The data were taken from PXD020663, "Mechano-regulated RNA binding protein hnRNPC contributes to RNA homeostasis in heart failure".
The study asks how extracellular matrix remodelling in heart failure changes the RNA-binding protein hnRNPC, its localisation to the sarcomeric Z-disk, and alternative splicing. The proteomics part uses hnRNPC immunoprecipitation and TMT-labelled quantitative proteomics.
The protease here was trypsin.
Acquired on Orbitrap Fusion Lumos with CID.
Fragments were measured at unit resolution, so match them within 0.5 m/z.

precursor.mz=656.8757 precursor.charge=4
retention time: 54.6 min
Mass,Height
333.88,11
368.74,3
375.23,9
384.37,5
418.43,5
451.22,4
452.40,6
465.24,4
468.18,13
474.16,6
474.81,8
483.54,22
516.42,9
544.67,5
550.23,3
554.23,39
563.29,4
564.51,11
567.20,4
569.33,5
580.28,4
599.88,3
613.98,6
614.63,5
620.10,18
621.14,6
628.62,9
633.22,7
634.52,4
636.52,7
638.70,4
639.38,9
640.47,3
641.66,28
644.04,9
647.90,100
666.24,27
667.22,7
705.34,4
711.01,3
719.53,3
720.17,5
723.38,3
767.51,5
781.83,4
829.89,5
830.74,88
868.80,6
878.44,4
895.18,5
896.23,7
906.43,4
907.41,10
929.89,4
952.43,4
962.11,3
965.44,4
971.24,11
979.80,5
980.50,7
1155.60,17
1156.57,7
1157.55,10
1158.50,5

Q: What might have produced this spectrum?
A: [TMTpro]-SSILQHERPPPLPTTPTPVPR [0.99]

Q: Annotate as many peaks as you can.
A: y6²⁺ = 333.88, y4 = 468.18, y9²⁺ = 483.54, b11³⁺ = 516.42, b12³⁺ = 554.23, a3 = 564.51, y5 = 569.33, b8²⁺ or y12-NH3²⁺ = 628.62, b15-H2O³⁺ = 647.90, y6 = 666.24, y6+i = 667.22, b4 = 705.34, y7 = 767.51, b12²⁺ = 830.74, y9 = 965.44, b15-H2O²⁺ = 971.24

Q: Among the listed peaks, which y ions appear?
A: y4, y5, y6, y7 and y9.